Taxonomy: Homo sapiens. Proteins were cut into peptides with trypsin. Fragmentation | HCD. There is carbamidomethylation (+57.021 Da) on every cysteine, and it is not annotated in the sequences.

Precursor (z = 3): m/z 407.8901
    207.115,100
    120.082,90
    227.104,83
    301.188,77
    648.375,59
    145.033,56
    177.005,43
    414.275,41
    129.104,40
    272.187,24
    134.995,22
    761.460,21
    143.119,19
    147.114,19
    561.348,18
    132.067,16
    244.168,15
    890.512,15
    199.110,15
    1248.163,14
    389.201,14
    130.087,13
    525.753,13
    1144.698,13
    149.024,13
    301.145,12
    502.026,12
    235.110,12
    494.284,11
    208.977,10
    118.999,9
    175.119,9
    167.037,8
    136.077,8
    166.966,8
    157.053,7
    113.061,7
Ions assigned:
- y1, 147.11
- y2, 244.17
- y3, 301.19
- y4, 414.28
- y5, 561.35
- y6, 648.38
- y7, 761.46
- y8, 890.51
- y9^2+, 494.28
- b2, 235.11
- y1-H2O, 129.10
- y1-NH3, 130.09
- a2, 207.12
- int(PE-CO), 199.11
- int(PE), 227.10
- immonium F, 120.08
Possible sequences:
1. SFPEISFLGPK | 0.99
Modifications: none | Elemental formula: C59H88N12O16 | Theoretical neutral mass: 1220.6441 Da | Share of listed intensity explained: 65% | Bond coverage: 9 of 10 | Source protein: Protein DBF4 homolog B (DBF4B, Q8NFT6) | Protein's organism: Homo sapiens | Order not shown by the fragments: S1-F2